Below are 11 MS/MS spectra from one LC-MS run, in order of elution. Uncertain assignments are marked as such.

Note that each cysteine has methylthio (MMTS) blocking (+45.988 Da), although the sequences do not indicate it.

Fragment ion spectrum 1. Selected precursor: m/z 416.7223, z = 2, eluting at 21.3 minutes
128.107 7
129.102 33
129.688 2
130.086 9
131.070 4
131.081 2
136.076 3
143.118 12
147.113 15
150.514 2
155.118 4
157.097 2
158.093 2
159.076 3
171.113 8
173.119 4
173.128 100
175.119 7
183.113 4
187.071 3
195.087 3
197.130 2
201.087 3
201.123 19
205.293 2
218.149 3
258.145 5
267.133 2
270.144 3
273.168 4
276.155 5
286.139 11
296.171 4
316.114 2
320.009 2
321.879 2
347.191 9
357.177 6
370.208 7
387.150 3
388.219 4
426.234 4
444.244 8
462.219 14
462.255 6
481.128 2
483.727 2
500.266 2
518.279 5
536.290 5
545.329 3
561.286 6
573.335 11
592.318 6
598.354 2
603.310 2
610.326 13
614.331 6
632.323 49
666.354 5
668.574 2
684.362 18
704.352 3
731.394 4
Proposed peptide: TVAVDAEK - very strong
What each peak is:
128.107 7 none
129.102 33 y1-18
129.688 2 none
130.086 9 y1-17
131.070 4 none
131.081 2 none
136.076 3 none
143.118 12 internal-VA-28
147.113 15 y1
150.514 2 none
155.118 4 none
157.097 2 none
158.093 2 none
159.076 3 internal-DA-28
171.113 8 internal-VA
173.119 4 none
173.128 100 a2
175.119 7 none
183.113 4 b2-18
187.071 3 internal-DA
195.087 3 none
197.130 2 none
201.087 3 internal-AE
201.123 19 b2
205.293 2 none
218.149 3 none
258.145 5 y2-18
267.133 2 none
270.144 3 none
273.168 4 none
276.155 5 y2
286.139 11 internal-AVD
296.171 4 none
316.114 2 internal-DAE
320.009 2 none
321.879 2 none
347.191 9 y3
357.177 6 internal-AVDA
370.208 7 none
387.150 3 none
388.219 4 none
426.234 4 none
444.244 8 none
462.219 14 y4
462.255 6 none
481.128 2 none
483.727 2 none
500.266 2 none
518.279 5 none
536.290 5 none
545.329 3 none
561.286 6 y5
573.335 11 none
592.318 6 none
598.354 2 none
603.310 2 none
610.326 13 none
614.331 6 none
632.323 49 y6
666.354 5 none
668.574 2 none
684.362 18 none
704.352 3 none
731.394 4 y7

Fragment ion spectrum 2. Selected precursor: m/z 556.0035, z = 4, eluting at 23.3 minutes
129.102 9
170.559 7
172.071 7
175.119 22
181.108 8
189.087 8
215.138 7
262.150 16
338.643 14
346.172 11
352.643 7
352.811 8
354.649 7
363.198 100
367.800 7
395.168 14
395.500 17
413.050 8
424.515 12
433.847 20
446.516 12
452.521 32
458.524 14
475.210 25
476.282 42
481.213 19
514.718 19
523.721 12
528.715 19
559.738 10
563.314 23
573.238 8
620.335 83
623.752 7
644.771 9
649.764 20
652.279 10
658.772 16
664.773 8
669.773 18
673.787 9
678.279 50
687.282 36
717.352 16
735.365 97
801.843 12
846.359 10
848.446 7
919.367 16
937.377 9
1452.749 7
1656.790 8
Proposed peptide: ESSHSGHGSAHAGNGLDGSITSR - very strong
What each peak is:
129.102 9 none
170.559 7 none
172.071 7 internal-GN
175.119 22 y1
181.108 8 none
189.087 8 a2
215.138 7 internal-IT
262.150 16 y2
338.643 14 none
346.172 11 y3-17
352.643 7 b7-18^2
352.811 8 none
354.649 7 none
363.198 100 y3
367.800 7 none
395.168 14 none
395.500 17 none
413.050 8 none
424.515 12 none
433.847 20 none
446.516 12 none
452.521 32 none
458.524 14 b15^3
475.210 25 none
476.282 42 y4
481.213 19 none
514.718 19 none
523.721 12 none
528.715 19 b11-18^2
559.738 10 none
563.314 23 y5
573.238 8 b12^2
620.335 83 y6
623.752 7 none
644.771 9 none
649.764 20 b14-18^2
652.279 10 none
658.772 16 b14^2
664.773 8 none
669.773 18 none
673.787 9 none
678.279 50 b15-18^2
687.282 36 b15^2
717.352 16 y7-18
735.365 97 y7
801.843 12 none
846.359 10 none
848.446 7 y8
919.367 16 b10-18
937.377 9 b10
1452.749 7 none
1656.790 8 none

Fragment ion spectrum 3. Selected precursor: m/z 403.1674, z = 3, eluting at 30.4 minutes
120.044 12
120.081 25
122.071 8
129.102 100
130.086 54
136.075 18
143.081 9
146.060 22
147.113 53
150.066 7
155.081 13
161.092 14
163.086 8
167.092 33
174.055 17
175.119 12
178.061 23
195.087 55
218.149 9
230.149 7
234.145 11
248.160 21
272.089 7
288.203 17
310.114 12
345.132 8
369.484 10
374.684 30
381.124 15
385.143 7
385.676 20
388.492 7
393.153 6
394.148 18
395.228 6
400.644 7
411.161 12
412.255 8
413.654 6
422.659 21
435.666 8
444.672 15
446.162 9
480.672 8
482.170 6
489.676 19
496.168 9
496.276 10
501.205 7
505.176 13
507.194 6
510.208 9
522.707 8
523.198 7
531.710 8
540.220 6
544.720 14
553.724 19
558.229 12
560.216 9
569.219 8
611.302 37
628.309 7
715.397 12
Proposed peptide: unassigned

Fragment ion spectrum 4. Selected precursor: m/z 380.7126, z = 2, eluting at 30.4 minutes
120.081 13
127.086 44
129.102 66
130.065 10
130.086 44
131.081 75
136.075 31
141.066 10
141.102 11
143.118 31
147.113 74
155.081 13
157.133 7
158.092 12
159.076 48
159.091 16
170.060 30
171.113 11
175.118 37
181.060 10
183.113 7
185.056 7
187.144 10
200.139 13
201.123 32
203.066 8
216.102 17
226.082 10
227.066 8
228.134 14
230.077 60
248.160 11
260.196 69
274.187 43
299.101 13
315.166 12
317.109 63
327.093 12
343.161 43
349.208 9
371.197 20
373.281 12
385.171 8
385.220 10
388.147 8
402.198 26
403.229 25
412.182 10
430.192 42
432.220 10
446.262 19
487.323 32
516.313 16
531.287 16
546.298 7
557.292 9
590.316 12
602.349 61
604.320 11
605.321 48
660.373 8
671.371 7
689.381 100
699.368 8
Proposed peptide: ASDNILK - strong
What each peak is:
120.081 13 none
127.086 44 none
129.102 66 y1-18
130.065 10 none
130.086 44 y1-17
131.081 75 a2
136.075 31 none
141.066 10 b2-18
141.102 11 none
143.118 31 none
147.113 74 y1
155.081 13 none
157.133 7 none
158.092 12 none
159.076 48 b2
159.091 16 none
170.060 30 none
171.113 11 none
175.118 37 none
181.060 10 none
183.113 7 none
185.056 7 none
187.144 10 none
200.139 13 none
201.123 32 none
203.066 8 none
216.102 17 none
226.082 10 none
227.066 8 none
228.134 14 none
230.077 60 none
248.160 11 none
260.196 69 y2
274.187 43 none
299.101 13 internal-SDN-18
315.166 12 none
317.109 63 internal-SDN
327.093 12 none
343.161 43 internal-DNI
349.208 9 none
371.197 20 none
373.281 12 y3
385.171 8 none
385.220 10 none
388.147 8 b4
402.198 26 none
403.229 25 none
412.182 10 none
430.192 42 internal-SDNI
432.220 10 none
446.262 19 none
487.323 32 y4
516.313 16 none
531.287 16 none
546.298 7 none
557.292 9 none
590.316 12 none
602.349 61 y5
604.320 11 none
605.321 48 none
660.373 8 none
671.371 7 y6-18
689.381 100 y6
699.368 8 none

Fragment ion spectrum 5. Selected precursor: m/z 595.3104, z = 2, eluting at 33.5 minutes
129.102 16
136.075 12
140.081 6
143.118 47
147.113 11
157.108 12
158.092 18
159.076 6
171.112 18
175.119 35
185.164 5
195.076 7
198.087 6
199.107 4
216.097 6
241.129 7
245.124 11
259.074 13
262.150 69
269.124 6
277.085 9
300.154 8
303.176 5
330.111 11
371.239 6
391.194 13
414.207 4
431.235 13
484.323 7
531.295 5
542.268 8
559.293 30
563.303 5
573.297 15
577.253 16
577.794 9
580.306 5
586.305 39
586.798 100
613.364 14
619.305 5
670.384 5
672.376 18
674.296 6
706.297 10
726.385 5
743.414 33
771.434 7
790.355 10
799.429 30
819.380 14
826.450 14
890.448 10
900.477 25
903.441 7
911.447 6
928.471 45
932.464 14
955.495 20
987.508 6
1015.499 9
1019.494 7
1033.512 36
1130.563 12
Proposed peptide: not identified

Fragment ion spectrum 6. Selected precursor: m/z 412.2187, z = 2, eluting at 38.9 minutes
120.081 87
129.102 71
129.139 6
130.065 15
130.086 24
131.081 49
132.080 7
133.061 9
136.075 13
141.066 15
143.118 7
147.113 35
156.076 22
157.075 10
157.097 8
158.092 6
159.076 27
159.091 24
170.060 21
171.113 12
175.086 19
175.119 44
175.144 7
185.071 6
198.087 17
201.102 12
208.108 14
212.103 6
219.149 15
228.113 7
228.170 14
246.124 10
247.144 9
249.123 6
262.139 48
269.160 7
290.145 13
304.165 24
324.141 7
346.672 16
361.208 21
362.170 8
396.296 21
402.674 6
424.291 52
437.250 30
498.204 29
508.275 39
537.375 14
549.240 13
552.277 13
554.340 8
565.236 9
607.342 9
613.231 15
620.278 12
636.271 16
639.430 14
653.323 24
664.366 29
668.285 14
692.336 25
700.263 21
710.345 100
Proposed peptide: IGTDYVR - strong
What each peak is:
120.081 87 none
129.102 71 none
129.139 6 none
130.065 15 none
130.086 24 none
131.081 49 none
132.080 7 none
133.061 9 none
136.075 13 Y immonium
141.066 15 none
143.118 7 a2
147.113 35 none
156.076 22 none
157.075 10 none
157.097 8 none
158.092 6 y1-17
159.076 27 none
159.091 24 none
170.060 21 none
171.113 12 b2
175.086 19 none
175.119 44 y1
175.144 7 none
185.071 6 none
198.087 17 none
201.102 12 none
208.108 14 none
212.103 6 none
219.149 15 none
228.113 7 none
228.170 14 none
246.124 10 none
247.144 9 none
249.123 6 none
262.139 48 none
269.160 7 none
290.145 13 none
304.165 24 none
324.141 7 none
346.672 16 y6-18^2
361.208 21 none
362.170 8 none
396.296 21 none
402.674 6 none
424.291 52 none
437.250 30 y3
498.204 29 none
508.275 39 none
537.375 14 none
549.240 13 none
552.277 13 y4
554.340 8 none
565.236 9 none
607.342 9 none
613.231 15 none
620.278 12 none
636.271 16 none
639.430 14 none
653.323 24 y5
664.366 29 none
668.285 14 none
692.336 25 y6-18
700.263 21 none
710.345 100 y6

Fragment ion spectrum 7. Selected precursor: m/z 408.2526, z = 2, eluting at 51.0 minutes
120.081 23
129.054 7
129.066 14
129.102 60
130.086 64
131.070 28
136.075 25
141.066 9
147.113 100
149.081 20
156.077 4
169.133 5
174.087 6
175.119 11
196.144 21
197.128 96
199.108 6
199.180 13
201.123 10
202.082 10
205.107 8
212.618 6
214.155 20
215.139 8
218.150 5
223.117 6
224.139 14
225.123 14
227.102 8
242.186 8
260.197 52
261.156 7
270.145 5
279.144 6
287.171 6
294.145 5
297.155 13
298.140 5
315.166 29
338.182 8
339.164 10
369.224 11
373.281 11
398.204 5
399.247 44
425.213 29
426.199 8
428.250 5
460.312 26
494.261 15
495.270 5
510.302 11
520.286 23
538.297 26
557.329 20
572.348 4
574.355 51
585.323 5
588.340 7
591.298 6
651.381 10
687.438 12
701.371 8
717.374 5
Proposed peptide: QLNSLLK - very strong
What each peak is:
120.081 23 none
129.054 7 none
129.066 14 none
129.102 60 y1-18
130.086 64 y1-17
131.070 28 none
136.075 25 none
141.066 9 none
147.113 100 y1
149.081 20 none
156.077 4 none
169.133 5 none
174.087 6 internal-NS-28
175.119 11 none
196.144 21 none
197.128 96 none
199.108 6 none
199.180 13 none
201.123 10 internal-SL
202.082 10 internal-NS
205.107 8 none
212.618 6 none
214.155 20 a2
215.139 8 none
218.150 5 none
223.117 6 none
224.139 14 b2-18
225.123 14 b2-17
227.102 8 none
242.186 8 y2-18
260.197 52 y2
261.156 7 none
270.145 5 none
279.144 6 none
287.171 6 none
294.145 5 none
297.155 13 internal-LNS-18
298.140 5 none
315.166 29 internal-LNS
338.182 8 b3-18
339.164 10 b3-17
369.224 11 none
373.281 11 y3
398.204 5 none
399.247 44 parent-18^2
425.213 29 b4-18
426.199 8 b4-17
428.250 5 internal-LNSL
460.312 26 y4
494.261 15 none
495.270 5 none
510.302 11 none
520.286 23 none
538.297 26 b5-18
557.329 20 y5-17
572.348 4 none
574.355 51 y5
585.323 5 none
588.340 7 none
591.298 6 none
651.381 10 b6-18
687.438 12 y6
701.371 8 none
717.374 5 none

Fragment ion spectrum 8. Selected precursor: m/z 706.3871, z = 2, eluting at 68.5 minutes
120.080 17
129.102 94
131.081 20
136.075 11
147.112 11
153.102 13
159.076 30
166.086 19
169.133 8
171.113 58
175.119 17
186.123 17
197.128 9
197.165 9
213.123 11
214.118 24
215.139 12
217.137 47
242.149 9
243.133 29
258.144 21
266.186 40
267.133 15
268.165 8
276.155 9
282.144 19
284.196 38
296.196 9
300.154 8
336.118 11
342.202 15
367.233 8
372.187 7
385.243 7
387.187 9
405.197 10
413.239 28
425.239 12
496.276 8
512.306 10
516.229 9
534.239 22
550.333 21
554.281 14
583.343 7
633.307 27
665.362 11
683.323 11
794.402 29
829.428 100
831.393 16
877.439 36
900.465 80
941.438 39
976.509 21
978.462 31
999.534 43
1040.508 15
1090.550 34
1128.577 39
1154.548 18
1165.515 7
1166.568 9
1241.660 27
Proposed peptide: none found

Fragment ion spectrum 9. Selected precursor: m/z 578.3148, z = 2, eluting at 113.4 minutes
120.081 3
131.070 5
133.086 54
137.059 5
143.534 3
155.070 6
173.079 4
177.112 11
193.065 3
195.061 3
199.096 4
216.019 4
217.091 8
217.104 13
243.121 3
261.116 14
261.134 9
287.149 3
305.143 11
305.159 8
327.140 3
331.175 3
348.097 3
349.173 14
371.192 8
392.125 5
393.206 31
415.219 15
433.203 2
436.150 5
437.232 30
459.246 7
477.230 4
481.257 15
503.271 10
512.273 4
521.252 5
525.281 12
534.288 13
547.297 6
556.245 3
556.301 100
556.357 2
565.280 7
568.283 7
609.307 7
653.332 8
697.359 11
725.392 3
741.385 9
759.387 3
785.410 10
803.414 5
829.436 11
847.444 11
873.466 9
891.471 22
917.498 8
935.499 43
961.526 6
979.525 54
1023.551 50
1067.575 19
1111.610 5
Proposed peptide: no peptide assigned

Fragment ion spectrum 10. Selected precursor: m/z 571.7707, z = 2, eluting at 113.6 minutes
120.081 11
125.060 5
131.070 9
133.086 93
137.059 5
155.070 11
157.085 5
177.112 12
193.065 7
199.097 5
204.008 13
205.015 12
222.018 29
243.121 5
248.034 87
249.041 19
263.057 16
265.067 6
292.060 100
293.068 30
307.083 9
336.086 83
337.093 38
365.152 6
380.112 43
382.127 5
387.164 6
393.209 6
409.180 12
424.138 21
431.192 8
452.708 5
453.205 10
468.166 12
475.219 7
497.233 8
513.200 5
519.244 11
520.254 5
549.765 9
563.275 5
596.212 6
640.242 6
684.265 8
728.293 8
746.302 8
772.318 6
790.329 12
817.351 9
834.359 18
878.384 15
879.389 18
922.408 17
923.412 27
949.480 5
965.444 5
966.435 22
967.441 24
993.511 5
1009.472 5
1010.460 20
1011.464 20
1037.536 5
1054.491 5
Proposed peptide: no peptide assigned

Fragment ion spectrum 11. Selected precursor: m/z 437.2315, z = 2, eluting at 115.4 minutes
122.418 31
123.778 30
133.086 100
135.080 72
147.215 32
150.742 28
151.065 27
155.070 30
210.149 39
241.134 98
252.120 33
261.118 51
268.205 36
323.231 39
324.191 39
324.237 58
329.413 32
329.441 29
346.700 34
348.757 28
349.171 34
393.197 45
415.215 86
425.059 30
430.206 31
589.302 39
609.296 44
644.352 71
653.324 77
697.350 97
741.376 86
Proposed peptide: unknown

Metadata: The material is from Marchantia polymorpha. Digestion was done with trypsin. Mass spectrometer Orbitrap Exploris 480, fragmentation HCD.